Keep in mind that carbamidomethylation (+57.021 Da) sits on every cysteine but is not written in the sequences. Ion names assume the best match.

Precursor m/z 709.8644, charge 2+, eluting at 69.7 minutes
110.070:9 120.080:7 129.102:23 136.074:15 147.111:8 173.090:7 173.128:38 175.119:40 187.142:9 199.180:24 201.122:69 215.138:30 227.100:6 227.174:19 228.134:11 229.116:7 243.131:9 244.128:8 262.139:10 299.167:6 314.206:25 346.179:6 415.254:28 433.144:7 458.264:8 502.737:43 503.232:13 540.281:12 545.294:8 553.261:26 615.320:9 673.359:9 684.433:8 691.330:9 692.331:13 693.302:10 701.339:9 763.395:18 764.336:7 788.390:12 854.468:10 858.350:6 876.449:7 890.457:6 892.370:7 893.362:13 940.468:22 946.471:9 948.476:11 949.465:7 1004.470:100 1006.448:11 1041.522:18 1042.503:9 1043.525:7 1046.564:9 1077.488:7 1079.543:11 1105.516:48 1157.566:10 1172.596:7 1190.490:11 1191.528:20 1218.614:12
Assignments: y1-H2O = 129.102 | y1 = 147.111 | a2 = 173.128 | internal IT-CO = 187.142 | internal LI-CO = 199.180 | b2 = 201.122 | internal IT = 215.138 | internal PE = 227.100 | internal LI = 227.174 | y2-H2O = 244.128 | y2 = 262.139 | b3 = 314.206 | b4 = 415.254 | y9^2 = 502.737 | y10^2 = 553.261 | b7 = 788.390 | y9-CH4SO = 940.468 | y9 = 1004.470 | y10-CH4SO = 1041.522 | y10 = 1105.516
Putative peptide: SLITPEM(ox)QAAVDK
Estimated confidence: 99%
Modifications: oxidation on M7; Intensity explained: 56%; Backbone bonds with an ion: 6 of 12

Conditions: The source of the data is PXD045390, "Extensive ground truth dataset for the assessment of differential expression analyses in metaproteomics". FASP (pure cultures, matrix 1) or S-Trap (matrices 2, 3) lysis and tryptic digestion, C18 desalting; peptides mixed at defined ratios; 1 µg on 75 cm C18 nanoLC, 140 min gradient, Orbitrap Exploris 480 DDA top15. Digestion was done with trypsin. Peptides were fragmented with HCD and the spectra were recorded on Orbitrap Exploris 480.